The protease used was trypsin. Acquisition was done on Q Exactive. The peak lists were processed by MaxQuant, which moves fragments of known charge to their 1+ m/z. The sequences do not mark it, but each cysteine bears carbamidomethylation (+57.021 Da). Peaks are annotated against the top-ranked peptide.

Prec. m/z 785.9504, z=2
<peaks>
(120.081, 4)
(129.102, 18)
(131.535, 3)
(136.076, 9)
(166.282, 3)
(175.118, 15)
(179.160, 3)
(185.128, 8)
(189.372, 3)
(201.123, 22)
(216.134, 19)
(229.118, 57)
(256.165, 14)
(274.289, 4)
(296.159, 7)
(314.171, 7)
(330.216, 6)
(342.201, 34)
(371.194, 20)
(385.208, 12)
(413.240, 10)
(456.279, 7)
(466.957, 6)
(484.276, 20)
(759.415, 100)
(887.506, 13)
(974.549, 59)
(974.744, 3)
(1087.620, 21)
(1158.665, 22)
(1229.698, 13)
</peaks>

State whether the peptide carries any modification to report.
No, none to report.

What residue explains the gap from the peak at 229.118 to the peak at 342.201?
That is a gap of 113.083, so it matches leucine or isoleucine (L/I) (residue mass 113.084).

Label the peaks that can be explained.
y1 +R	175.118
y7	759.415
y8 +K	887.506
y9 +S	974.549
y10 +I	1087.620
y11 +A	1158.665
y12 +A	1229.698
b2 +VE	229.118
b3 +I	342.201
b4 +A	413.240
b5 +A	484.276
a2	201.123
a5	456.279
int. IA	185.128
int. SK	216.134
int. IAA	256.165
int. EIA-18	296.159
int. EIA	314.171
int. EIAA	385.208
immonium F	120.081

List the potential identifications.
VEIAAISKPGFPSVR, firm

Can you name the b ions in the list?
b2, b3, b4 and b5.

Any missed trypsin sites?
Count: 0.